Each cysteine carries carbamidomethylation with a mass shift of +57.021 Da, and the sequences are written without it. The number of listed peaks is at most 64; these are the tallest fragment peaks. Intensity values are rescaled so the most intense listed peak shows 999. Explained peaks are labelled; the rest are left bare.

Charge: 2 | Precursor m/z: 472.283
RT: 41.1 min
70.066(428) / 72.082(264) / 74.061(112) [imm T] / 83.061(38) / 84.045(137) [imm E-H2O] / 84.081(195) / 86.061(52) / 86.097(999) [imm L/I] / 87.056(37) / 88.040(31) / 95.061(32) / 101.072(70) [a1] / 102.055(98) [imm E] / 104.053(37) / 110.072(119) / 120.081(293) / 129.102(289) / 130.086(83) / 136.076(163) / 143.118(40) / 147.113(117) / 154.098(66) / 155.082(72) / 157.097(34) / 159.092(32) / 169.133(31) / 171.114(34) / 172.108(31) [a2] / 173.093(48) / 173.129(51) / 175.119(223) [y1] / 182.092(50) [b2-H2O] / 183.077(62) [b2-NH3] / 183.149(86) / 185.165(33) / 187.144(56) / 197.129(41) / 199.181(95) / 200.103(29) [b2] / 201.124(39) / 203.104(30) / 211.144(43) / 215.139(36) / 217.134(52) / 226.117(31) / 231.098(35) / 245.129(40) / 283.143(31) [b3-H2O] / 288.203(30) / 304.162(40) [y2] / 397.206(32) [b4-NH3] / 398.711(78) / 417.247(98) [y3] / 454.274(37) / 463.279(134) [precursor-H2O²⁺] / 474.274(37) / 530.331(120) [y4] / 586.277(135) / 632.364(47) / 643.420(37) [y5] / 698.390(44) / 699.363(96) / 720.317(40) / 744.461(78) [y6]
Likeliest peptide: QATLLLER (very high, 99%)
Cleavages seen: 6 of 7
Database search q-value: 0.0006
Taxon: Homo sapiens

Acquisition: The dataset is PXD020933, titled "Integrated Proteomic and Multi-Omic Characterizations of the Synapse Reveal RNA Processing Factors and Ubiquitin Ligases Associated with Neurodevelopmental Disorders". The study covers Homo sapiens and Mus musculus. Conditions of this sample: strain: hiPSC-derived induced neurons; material: induced neurons; time: 3 weeks; extract: postsynaptic density fraction. Peptides were generated by digestion with trypsin. MS/MS on Q Exactive, fragmentation by HCD.